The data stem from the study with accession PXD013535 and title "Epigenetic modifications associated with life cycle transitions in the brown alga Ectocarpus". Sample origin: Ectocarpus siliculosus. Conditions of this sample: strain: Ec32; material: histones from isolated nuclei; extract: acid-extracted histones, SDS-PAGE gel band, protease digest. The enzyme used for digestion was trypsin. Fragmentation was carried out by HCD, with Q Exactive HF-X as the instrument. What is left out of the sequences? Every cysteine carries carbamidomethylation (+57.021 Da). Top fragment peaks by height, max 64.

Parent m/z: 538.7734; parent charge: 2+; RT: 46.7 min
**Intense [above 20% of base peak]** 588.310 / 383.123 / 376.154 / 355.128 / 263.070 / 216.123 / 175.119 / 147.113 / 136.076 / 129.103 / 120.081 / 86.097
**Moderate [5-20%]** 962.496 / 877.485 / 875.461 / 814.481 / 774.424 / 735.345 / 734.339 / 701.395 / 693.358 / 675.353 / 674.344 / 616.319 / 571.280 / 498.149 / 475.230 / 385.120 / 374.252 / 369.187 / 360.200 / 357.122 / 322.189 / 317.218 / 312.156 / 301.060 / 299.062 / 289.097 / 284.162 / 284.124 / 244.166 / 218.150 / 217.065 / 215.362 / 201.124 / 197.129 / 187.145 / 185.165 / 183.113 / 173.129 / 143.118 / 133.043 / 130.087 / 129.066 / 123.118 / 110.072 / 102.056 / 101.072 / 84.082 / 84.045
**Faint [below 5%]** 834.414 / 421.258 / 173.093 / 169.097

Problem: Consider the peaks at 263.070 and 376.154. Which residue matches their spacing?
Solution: Gap: 113.084 | Match: leucine or isoleucine (L/I) | Residue mass: 113.084

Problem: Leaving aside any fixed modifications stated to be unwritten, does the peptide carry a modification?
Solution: Yes, it carries oxidation on M1.

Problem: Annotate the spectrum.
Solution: 84.045 immonium Q-NH3, 86.097 immonium L/I, 101.072 immonium Q, 175.119 y1, 263.070 b2, 312.156 b3-CH4SO, 360.200 y3, 376.154 b3, 475.230 y4, 571.280 y5-NH3, 588.310 y5, 701.395 y6, 814.481 y7

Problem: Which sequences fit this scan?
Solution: M[Oxidation]DLILDGQR
Confidence: secure
Lower-ranked matches: none close

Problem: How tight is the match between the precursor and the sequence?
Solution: Calculation gives m/z 538.7739, hence an error of -0.9 ppm.

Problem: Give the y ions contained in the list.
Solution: y1, y3, y4, y5, y6 and y7.